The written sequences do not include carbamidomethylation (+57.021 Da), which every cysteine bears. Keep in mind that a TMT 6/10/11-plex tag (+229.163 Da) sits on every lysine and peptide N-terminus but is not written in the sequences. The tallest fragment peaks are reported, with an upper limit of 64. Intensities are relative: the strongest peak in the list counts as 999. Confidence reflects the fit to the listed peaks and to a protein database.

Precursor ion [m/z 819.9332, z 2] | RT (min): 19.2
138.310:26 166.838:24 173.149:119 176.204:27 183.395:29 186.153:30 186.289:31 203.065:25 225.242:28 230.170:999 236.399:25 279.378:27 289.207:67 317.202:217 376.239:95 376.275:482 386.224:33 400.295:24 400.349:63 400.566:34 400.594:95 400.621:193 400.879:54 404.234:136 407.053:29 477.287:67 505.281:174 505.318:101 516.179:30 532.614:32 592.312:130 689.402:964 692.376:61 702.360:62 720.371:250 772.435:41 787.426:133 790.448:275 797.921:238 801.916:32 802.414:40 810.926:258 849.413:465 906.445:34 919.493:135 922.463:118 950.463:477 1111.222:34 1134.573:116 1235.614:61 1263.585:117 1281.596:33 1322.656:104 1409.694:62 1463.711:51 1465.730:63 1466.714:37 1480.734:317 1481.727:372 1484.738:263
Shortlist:
- SSTSQETPSEK - 0.99
PTMs: only the fixed ones
Error: +0.3 ppm
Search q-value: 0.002
Protein match: Protein FAM210A (Fam210a, Q5XIJ4)
Position in protein: 99-109
Taxon: Rattus norvegicus
Neutral mass: 1637.852 Da
Termini: one end was not made by the enzyme
Peak assignments:
376.28 → y1
505.32 → y2
689.40 → y4
790.45 → y5
919.49 → y6
1134.57 → y8
1322.66 → y10
317.20 → b1
404.23 → b2
505.28 → b3
592.31 → b4
720.37 → b5
849.41 → b6
950.46 → b7
1263.59 → b10
772.44 → y5-H2O
386.22 → b2-H2O
702.36 → b5-H2O
289.21 → a1
376.24 → a2
477.29 → a3
692.38 → a5
922.46 → a7
810.93 → precursor-H2O(2+)
230.17 → intact tag

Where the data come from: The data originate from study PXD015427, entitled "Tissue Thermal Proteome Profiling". The biological source of the sample is Rattus norvegicus. For digestion, trypsin was used. The instrument in this experiment was Q Exactive; ions were fragmented by HCD.